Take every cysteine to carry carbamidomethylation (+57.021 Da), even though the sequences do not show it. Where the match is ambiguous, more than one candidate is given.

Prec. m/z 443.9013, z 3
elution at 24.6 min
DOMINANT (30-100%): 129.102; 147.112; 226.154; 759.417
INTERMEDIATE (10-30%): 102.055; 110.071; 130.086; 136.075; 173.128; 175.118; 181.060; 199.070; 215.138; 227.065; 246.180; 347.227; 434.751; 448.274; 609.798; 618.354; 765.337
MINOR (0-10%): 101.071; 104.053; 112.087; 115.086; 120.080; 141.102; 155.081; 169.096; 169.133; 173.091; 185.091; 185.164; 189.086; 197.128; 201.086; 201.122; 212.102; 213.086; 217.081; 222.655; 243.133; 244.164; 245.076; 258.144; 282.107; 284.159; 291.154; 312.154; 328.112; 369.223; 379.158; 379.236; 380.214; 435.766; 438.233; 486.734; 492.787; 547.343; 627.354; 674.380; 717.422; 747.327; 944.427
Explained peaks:
147.112 y1 +K
246.180 y2 +V
347.227 y3 +T
448.274 y4 +T
547.343 y5 +V
759.417 y7 +PD
380.214 y7(2+)
492.787 y9(2+) +PK
245.076 b2 +ED
129.102 y1-H2O
130.086 y1-NH3
227.065 b2-H2O
328.112 b3-H2O
765.337 b7-H2O
102.055 a1
217.081 a2
312.154 int. PDV
438.233 int. PKPD
Candidate: EDTPKPDVTTVK (0.99)
Modified residues: none; Elemental formula: C57H96N14O22; Precursor mass error: -0.2 ppm; Intensity explained: 47%; Bonds covered: 8 of 11; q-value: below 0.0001; Source protein: THUMP domain-containing protein 1 (THUMPD1, A0A671TQC2); Position in protein: 262-273; Neutral mass: 1328.682 Da; Order not fixed by the main ion series: E1-D2, P4-K5, P6-D7

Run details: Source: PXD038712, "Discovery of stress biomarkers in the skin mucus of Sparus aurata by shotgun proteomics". Material from Sparus aurata was analysed. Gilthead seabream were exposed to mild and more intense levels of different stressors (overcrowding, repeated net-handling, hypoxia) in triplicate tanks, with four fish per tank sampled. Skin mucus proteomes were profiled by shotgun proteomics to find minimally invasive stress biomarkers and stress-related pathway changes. For digestion, trypsin was used. Acquisition was done on Q Exactive.